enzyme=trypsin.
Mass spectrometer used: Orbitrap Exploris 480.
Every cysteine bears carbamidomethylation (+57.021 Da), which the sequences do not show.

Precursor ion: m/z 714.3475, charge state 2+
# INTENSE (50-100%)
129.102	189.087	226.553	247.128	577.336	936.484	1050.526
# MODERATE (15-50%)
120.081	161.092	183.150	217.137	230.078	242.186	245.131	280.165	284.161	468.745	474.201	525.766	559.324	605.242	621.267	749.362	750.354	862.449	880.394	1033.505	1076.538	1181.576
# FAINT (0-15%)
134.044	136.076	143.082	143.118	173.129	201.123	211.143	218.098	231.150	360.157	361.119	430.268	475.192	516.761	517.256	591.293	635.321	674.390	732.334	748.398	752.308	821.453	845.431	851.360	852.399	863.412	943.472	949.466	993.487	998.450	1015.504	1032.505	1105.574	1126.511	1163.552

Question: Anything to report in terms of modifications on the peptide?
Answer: No modification to report.

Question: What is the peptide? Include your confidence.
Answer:
  TSIKFPFDNMLD (confident)

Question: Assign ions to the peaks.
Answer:
immonium F	120.081
y1	134.044
a2	161.092
int(SI-CO)	173.129
b2	189.087
int(SI)	201.123
int(ML-CO)	217.137
int(DN)	230.078
int(IK)	242.186
int(ML)	245.131
y2	247.128
b3-H2O	284.161
y3-H2O	360.157
int(DNM)	361.119
b4	430.268
b8²⁺	468.745
y4-H2O	474.201
y4-NH3	475.192
b9-H2O²⁺	516.761
b9-NH3²⁺	517.256
b9²⁺	525.766
b5-H2O	559.324
b5	577.336
b10²⁺	591.293
int(PFDNM)	605.242
b6	674.390
b7	821.453
y7	851.360
b8	936.484
b9-H2O	1032.505
b9-NH3	1033.505
b9	1050.526
y9	1126.511
b10-H2O	1163.552
b10	1181.576

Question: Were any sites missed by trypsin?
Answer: 1 found, after K4.

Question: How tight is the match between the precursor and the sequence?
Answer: Error +0.1 ppm vs. calculated m/z 714.3474.

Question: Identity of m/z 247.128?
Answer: For m/z 247.128, the assignment is y2: the last 2 residues (LD), charge 1+.

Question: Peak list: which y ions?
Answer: y1, y2, y7 and y9.